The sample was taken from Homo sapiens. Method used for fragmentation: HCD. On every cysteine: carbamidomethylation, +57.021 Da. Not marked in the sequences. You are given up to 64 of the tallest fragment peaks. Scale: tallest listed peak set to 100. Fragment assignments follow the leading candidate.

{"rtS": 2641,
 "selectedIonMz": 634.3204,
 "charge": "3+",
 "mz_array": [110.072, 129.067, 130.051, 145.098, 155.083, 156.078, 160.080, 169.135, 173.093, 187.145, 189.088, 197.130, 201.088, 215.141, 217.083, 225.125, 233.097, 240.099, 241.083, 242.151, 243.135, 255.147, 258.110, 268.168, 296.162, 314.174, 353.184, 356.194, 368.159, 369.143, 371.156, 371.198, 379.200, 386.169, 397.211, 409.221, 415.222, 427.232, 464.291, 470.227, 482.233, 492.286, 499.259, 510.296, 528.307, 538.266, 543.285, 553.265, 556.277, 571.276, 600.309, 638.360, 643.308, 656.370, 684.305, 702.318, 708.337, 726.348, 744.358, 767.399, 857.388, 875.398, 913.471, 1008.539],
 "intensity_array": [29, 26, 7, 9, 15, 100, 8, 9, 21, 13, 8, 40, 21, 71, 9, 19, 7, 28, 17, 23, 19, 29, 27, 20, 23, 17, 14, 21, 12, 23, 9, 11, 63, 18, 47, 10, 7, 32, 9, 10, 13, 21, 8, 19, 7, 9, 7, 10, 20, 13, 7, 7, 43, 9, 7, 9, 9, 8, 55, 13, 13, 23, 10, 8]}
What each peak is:
mz,ion
110.072,imm. H
145.098,internal-AT-CO
155.083,internal-AT-H2O
156.078,y1
173.093,internal-AT
189.088,internal-TS
201.088,internal-EA
215.141,a2
217.083,internal-SE
225.125,b2-H2O
233.097,internal-MT
240.099,internal-QE-H2O
242.151,internal-LQ
243.135,b2
255.147,y2
258.110,internal-QE
296.162,b3-H2O
314.174,b3
353.184,internal-LQE-H2O
356.194,y3
368.159,internal-QEQ-H2O
371.198,internal-LQE
386.169,internal-QEQ
397.211,b4-H2O
409.221,y4-H2O
415.222,b4
427.232,y4
510.296,b5-H2O
528.307,b5
538.266,y5-H2O
556.277,y5
638.360,b6-H2O
643.308,y6
656.370,b6
726.348,y7-H2O
744.358,y7
767.399,b7-H2O
857.388,y8-H2O
875.398,y8
913.471,b8
1008.539,b9-H2O
Likeliest peptide: EIATLQEQLMTSEATVH
Posterior probability: 99%
Runners-up: -
Calculated mass: 1899.9248 Da; Error: +7.7 ppm; Explained intensity: 71%; Source protein: Vimentin-type intermediate filament-associated coiled-coil protein (VMAC, Q2NL98); Protein's organism: Homo sapiens; Observed mass: 1899.939 Da; Stretches of unproven order: E1-I2, E7-Q8